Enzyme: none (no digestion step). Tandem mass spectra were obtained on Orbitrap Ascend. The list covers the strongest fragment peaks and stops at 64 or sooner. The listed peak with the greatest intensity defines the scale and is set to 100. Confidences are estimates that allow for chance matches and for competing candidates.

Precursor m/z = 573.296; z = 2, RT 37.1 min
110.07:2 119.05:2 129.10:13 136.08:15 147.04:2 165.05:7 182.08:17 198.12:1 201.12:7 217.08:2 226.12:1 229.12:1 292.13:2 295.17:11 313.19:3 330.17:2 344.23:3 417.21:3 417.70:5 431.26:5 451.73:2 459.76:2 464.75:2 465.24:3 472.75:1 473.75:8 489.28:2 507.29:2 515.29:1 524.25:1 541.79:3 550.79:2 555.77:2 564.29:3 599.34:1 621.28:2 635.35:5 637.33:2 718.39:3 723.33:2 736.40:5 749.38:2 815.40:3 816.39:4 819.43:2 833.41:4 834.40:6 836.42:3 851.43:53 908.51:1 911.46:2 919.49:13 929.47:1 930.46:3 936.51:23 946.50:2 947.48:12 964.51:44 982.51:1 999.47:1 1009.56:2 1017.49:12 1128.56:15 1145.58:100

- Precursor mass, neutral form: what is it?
  That works out to 1144.577 Da: (m/z − 1.00728) × 2.

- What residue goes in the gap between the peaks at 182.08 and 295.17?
  The observed gap, 113.09, agrees with the residue mass of leucine or isoleucine (L/I), 113.08.

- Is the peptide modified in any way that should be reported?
  No, nothing to report.

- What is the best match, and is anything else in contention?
  KSKYQTDLY, probability 99%

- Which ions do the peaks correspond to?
  136.08 -> imm. Y; 182.08 -> y1; 198.12 -> b2-H2O; 201.12 -> int. DL-CO; 217.08 -> int. TD; 229.12 -> int. DL; 292.13 -> int. YQ; 295.17 -> y2; 330.17 -> int. TDL; 344.23 -> b3; 417.21 -> b7-H2O^2; 417.70 -> b7-NH3^2; 473.75 -> b8-H2O^2; 489.28 -> b4-H2O; 507.29 -> b4; 564.29 -> p-H2O^2; 621.28 -> y5-H2O; 635.35 -> b5; 718.39 -> b6-H2O; 736.40 -> b6; 833.41 -> b7-H2O; 834.40 -> b7-NH3; 851.43 -> b7; 930.46 -> y7; 936.51 -> a8; 946.50 -> b8-H2O; 947.48 -> b8-NH3; 964.51 -> b8; 999.47 -> y8-H2O; 1017.49 -> y8; 1145.58 -> p

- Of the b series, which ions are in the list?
  b3, b4, b5, b6, b7 and b8.

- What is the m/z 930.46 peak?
  At m/z 930.46: y7, corresponding to the last 7 residues (KYQTDLY), charge 1+.

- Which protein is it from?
  Peptidyl-prolyl cis-trans isomerase-like 4 (PPIL4, Q8WUA2), residues 458 to 466.

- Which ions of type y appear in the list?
  y1, y2, y7 and y8.